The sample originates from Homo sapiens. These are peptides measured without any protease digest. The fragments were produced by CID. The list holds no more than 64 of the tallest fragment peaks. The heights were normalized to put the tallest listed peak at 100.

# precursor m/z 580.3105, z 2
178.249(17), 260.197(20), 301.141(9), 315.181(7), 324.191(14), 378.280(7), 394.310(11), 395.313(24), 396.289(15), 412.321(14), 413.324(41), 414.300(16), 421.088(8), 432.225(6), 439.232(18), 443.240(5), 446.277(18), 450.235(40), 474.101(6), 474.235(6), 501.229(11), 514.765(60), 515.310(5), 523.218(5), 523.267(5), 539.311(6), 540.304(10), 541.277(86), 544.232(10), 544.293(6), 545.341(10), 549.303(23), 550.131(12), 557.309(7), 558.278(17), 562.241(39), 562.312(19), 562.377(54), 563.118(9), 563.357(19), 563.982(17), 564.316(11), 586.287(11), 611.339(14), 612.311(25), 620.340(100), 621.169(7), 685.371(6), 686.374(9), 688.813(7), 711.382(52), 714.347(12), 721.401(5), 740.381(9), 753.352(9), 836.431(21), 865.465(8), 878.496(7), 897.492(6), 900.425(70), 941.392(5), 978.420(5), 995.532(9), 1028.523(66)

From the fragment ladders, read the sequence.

Converting the precursor at m/z 580.3105 (2+) to neutral mass gives 1158.606 Da.

The y ions, taken from the C-terminus, build up from water plus a proton (19.018):
y2 260.197: +241.179 = perhaps K + L/I (order unknown)
y3 446.277: +186.080 = W
y5 721.401: +275.124 = perhaps F + Q, or K + M(+15.99) (order unknown)
y6 836.431: +115.030 = D
From the final y ion to the whole peptide (MH+): 323.18 = a gap, not read here

The b ladder begins at 1.007 (a proton) and is read from the N-terminus:
b 324.191: +323.184 = a gap, not read here
b 586.287: +262.096 = perhaps D + F, or M + M (order unknown)
b 714.347: +128.060 = Q
b 900.425: +186.078 = W
b 1028.523: +128.098 = K
How far from the last b ion to MH+ minus water? 113.08 = L/I

Joining the ladders at b 586.287 and y 721.401: 147.07 = F

Result: <323.184>DFQWKL, incomplete where a mass is shown. Mass does not tell L from I, so L stands for either.

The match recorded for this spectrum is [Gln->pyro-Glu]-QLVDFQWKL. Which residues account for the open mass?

323.184: [Gln->pyro-Glu]-QLV, 323.185 by calculation
The whole peptide comes to 1158.607 Da, against 1158.606 measured.

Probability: 0.99
Peak annotations:
* 900.425 = b7
* 1028.523 = b8
* 514.765 = b8++
* 836.431 = y6
* 260.197 = y2
* 446.277 = y3
* 324.191 = b3
* 714.347 = b6
* 586.287 = b5
* 557.309 = y4-NH3
* 443.240 = internal QWK
* 721.401 = y5
Probable second peptide in the scan: SWPGLAVGNLF (2+), giving y4 450.235, b5 541.277, y5 549.303, b6 612.311, y6 620.340, b7 711.382, b10 995.532